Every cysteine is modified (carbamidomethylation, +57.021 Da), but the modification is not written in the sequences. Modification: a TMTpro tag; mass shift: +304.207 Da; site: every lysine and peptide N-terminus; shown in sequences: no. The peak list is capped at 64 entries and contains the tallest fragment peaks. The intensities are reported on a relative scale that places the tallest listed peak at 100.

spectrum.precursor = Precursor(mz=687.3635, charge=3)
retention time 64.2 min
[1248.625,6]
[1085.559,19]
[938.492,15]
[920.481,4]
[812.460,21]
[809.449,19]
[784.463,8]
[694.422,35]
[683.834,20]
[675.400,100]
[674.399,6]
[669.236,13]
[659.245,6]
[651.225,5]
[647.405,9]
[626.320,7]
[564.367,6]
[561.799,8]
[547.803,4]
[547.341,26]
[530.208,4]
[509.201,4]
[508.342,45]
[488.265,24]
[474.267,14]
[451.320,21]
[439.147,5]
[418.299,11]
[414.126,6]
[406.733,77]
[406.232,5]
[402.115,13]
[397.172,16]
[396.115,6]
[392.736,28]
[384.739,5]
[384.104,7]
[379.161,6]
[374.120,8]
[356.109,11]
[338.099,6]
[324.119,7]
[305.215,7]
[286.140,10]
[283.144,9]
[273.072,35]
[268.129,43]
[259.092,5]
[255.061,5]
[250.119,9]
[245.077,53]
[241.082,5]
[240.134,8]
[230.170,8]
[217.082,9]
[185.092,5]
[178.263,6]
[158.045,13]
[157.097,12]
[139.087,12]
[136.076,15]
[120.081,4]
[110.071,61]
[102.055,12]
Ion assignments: [(675.400, "b3"), (406.733, "b4^2+"), (110.071, "Imm-H"), (245.077, "internal-ED"), (508.342, "y2"), (694.422, "y3"), (547.341, "b2"), (488.265, "b5^2+"), (812.460, "b4"), (451.320, "y1"), (683.834, "b8^2+"), (1085.559, "y6"), (809.449, "y4"), (136.076, "Imm-Y"), (938.492, "y5"), (102.055, "Imm-E"), (418.299, "b1"), (647.405, "a3"), (217.082, "internal-ED-28"), (561.799, "b6^2+"), (784.463, "a4"), (305.215, "tag ion"), (626.320, "b7^2+"), (1248.625, "y7"), (120.081, "Imm-F"), (920.481, "y5-18")]
Putative IDs:
* IEQHYFEDWGK (confidence 99%)
PTMs: only the fixed ones; Elemental formula: C84[13C]14H140N18[15N]4O26; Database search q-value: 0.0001; Source protein: Metaxin-2 (Mtx2, O88441); Taxon: Mus musculus; Measured neutral mass: 2059.069 Da

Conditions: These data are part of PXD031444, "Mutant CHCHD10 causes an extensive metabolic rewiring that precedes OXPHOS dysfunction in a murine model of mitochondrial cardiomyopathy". The sample was obtained from Mus musculus. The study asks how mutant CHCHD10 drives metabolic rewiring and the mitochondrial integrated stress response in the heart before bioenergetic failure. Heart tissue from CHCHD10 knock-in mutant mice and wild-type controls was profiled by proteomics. Experimental condition: material: heart. The peptides come from proteins digested with trypsin. Note that the data were acquired on Orbitrap Fusion Lumos with HCD fragmentation.